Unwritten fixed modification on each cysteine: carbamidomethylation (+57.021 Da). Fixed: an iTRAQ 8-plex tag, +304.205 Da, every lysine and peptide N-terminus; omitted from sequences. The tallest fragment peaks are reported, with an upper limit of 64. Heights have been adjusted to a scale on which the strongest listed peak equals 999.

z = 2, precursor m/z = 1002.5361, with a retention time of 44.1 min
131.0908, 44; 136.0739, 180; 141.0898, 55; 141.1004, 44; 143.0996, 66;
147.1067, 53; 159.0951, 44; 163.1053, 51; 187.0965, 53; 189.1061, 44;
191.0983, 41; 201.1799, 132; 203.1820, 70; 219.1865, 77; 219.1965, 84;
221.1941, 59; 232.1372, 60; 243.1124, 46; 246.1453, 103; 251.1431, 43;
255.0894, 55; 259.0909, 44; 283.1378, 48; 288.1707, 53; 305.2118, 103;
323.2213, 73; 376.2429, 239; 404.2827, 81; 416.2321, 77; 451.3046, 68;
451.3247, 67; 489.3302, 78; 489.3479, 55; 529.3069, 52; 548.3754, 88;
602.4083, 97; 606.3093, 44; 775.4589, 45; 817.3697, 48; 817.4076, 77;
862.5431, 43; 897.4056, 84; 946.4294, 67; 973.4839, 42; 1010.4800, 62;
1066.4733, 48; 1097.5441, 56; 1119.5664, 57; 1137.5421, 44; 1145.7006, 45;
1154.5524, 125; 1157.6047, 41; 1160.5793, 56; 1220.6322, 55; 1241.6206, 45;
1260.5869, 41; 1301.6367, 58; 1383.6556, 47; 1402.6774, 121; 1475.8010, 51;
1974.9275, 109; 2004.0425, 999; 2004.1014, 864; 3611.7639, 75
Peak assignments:
y8: 897.4056
y9 +I: 1010.4800
y10 +S: 1097.5441
y11 +G: 1154.5524
y12 +F: 1301.6367
y13 +T: 1402.6774
b1 +A: 376.2429
b2 +L: 489.3302
b3 +L: 602.4083
intact tag: 305.2118
Match: ALLTFGSIGTEFNSSR (99%)
Mods: only the fixed ones
Error: -2.7 ppm
Matched intensity: 17%
Bonds covered: 8 of 15
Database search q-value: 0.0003
Observed mass: 2003.058 Da
Order taken from the database: G9-R16

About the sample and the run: Sample from Arachis hypogaea. The sample: run type: fraction series; material: shell; extract: high-pH reversed-phase peptide fraction; itraq channels: mixed treatment conditions. The enzyme used for digestion was trypsin. Acquisition was done on TripleTOF 5600.